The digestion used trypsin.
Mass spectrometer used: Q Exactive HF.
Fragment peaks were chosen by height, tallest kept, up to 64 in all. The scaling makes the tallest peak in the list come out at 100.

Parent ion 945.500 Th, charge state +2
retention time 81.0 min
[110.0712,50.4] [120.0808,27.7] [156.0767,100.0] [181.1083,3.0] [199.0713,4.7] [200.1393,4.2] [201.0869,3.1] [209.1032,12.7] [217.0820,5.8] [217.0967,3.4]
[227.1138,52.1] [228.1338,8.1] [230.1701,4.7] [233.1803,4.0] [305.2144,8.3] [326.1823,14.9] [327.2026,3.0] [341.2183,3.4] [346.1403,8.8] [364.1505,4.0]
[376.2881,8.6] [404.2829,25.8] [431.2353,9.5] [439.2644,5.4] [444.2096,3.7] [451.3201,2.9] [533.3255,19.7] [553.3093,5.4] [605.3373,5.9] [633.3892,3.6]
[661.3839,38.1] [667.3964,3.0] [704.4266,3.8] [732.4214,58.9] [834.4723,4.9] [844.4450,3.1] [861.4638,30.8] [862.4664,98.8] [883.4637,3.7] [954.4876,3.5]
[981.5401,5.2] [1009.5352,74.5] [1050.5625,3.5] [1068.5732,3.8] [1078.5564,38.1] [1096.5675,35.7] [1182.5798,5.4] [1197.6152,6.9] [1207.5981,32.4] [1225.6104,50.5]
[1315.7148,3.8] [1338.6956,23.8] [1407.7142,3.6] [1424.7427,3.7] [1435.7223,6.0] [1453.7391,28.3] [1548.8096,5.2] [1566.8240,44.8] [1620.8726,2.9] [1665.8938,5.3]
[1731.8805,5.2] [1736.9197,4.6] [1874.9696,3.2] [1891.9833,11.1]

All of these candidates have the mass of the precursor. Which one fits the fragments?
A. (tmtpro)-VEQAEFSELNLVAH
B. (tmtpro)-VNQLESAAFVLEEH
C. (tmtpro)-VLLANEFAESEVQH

Option A: (tmtpro)-VEQAEFSELNLVAH. Matches among the b and y ions: 10 for A, 2 for B and 2 for C.

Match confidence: 99%
Matched peaks: y1 at 156.0767, y2 at 227.1138, y3 at 326.1823, y4 at 439.2644, y5 at 553.3093, b1 at 404.2829, b2 at 533.3255, b3 at 661.3839, b4 at 732.4214, b5 at 861.4638, y2-H2O at 209.1032, b5-NH3 at 844.4450, a1 at 376.2881, a3 at 633.3892, a4 at 704.4266, internal SE-H2O at 199.0713, internal LN-CO at 200.1393, internal AE at 201.0869, internal SE at 217.0820, internal LN at 228.1338, internal NLV at 327.2026, internal LNL at 341.2183, internal EFS-H2O at 346.1403, internal EFS at 364.1505, internal SELN at 444.2096, imm(H) at 110.0712, imm(F) at 120.0808, tag ion at 305.2144